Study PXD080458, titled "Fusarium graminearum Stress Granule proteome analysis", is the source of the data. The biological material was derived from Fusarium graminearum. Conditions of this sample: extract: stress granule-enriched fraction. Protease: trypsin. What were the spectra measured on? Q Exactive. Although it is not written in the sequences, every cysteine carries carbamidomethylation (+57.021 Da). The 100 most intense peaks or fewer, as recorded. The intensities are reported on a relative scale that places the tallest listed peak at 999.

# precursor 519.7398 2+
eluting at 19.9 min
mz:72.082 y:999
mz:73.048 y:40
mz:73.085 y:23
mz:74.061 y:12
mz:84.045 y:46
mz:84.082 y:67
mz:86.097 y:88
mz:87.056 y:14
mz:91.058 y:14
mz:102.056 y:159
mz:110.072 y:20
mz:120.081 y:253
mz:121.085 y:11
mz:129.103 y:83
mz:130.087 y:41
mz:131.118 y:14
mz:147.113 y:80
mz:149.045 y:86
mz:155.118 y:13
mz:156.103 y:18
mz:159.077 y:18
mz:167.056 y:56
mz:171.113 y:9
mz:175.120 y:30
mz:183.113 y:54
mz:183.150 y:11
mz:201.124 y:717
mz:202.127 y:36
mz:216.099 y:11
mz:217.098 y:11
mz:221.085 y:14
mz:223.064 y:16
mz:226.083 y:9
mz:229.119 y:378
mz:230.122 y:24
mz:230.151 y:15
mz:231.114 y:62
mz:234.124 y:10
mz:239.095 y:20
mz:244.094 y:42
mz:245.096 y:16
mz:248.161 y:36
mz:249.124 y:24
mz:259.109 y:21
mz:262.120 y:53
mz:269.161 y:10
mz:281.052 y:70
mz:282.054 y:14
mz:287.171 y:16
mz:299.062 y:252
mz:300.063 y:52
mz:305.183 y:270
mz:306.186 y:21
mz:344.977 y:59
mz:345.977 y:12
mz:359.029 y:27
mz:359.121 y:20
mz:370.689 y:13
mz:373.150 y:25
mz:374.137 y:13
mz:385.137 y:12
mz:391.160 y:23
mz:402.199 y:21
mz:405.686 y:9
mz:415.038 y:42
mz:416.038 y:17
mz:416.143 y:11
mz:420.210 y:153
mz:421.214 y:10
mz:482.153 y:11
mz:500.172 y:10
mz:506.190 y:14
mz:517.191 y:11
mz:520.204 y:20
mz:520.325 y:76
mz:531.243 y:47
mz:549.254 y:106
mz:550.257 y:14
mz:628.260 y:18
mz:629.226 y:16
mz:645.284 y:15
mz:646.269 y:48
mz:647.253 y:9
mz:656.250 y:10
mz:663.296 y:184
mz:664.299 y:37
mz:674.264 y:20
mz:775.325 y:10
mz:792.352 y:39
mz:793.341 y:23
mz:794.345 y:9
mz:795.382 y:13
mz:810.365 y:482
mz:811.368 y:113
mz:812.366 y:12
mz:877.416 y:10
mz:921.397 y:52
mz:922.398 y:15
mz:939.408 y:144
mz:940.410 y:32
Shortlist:
1. VEFNEDGTK 0.99
PTMs: none
Molecular formula: C44H67N11O18
Precursor mass error: -1.5 ppm
Intensity explained: 78%
Protein: Eukaryotic translation initiation factor 3 subunit I (TIF34, A0A2H3FFC3)
Taxon: Gibberella zeae
Neutral mass: 1037.465 Da
Order not fixed by the main ion series: none
Matched peaks: 147.113 y1+, 248.161 y2+, 305.183 y3+, 420.210 y4+, 549.254 y5+, 663.296 y6+, 810.365 y7+, 405.686 y7++, 939.408 y8+, 229.119 b2+, 129.103 y1-H2O+, 130.087 y1-NH3+, 230.151 y2-H2O+, 287.171 y3-H2O+, 402.199 y4-H2O+, 531.243 y5-H2O+, 645.284 y6-H2O+, 646.269 y6-NH3+, 792.352 y7-H2O+, 793.341 y7-NH3+, 921.397 y8-H2O+, 201.124 a2+, 159.077 int(GT), 216.099 int(NE-CO), 226.083 int(NE-H2O), 234.124 int(FN-CO), 244.094 int(NE), 262.120 int(FN), 359.121 int(NED), 373.150 int(EFN-H2O), 391.160 int(EFN), 416.143 int(NEDG), 506.190 int(FNED), 520.204 int(EFNE), 72.082 imm(V), 74.061 imm(T), 84.045 imm(E-H2O), 84.082 imm(K-NH3), 87.056 imm(N), 102.056 imm(E), 120.081 imm(F), 73.085 imm(V) 13C, 121.085 imm(F) 13C, 202.127 a2+ 13C, 230.122 b2+ 13C, 245.096 int(NE) 13C, 306.186 y3+ 13C, 421.214 y4+ 13C, 550.257 y5+ 13C, 664.299 y6+ 13C, 794.345 y7-NH3+ 13C, 811.368 y7+ 13C, 812.366 y7+ 13C2, 922.398 y8-H2O+ 13C, 940.410 y8+ 13C